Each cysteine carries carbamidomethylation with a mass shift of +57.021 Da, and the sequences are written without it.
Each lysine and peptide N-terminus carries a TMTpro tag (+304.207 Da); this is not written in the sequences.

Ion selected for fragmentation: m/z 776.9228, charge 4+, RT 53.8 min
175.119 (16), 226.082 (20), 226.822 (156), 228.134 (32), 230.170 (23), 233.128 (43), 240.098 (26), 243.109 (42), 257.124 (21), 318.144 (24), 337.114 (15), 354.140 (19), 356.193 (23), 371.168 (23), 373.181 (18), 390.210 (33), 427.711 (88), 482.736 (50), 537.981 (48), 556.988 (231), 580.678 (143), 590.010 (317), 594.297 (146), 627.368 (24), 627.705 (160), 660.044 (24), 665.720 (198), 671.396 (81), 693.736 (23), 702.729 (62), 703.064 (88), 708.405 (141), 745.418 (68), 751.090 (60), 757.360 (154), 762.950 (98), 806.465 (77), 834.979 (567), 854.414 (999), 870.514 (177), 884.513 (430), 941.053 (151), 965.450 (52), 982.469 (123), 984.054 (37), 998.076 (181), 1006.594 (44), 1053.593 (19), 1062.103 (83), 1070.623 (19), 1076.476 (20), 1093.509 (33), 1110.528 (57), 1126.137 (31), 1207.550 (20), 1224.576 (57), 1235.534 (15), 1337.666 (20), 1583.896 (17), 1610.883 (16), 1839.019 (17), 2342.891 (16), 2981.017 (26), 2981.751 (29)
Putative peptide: RGKGTVSTESGVLNQQPYGFNTR
Conf.: 99%
PTMs: only the fixed ones
Monoisotopic mass: 3103.6660 Da
Precursor mass error: -1.3 ppm
Bonds covered: 12 of 22
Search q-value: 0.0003
Neutral mass: 3103.662 Da
Peaks accounted for:
* 175.119 = y1
* 228.134 = int(LN)
* 243.109 = int(NQ)
* 257.124 = int(QQ)
* 318.144 = int(PYG)
* 356.193 = int(LNQ)
* 371.168 = int(NQQ)
* 373.181 = y3-NH3
* 390.210 = y3
* 427.711 = y7^2
* 482.736 = y8-H2O^2
* 537.981 = b10^3
* 556.988 = b11^3
* 590.010 = b12^3
* 594.297 = y5
* 627.705 = b13^3
* 665.720 = b14^3
* 708.405 = b15^3
* 751.090 = b16^3
* 757.360 = y6
* 762.950 = b9^2
* 806.465 = b10^2
* 834.979 = b11^2
* 854.414 = y7
* 884.513 = b12^2
* 941.053 = b13^2
* 965.450 = y8-NH3
* 982.469 = y8
* 998.076 = b14^2
* 1053.593 = b15-NH3^2
* 1062.103 = b15^2
* 1093.509 = y9-NH3
* 1110.528 = y9
* 1126.137 = b16^2
* 1207.550 = y10-NH3
* 1224.576 = y10
* 1337.666 = y11

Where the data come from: Proteins were subjected to digestion with trypsin. Instrument for these spectra: Orbitrap Fusion Lumos.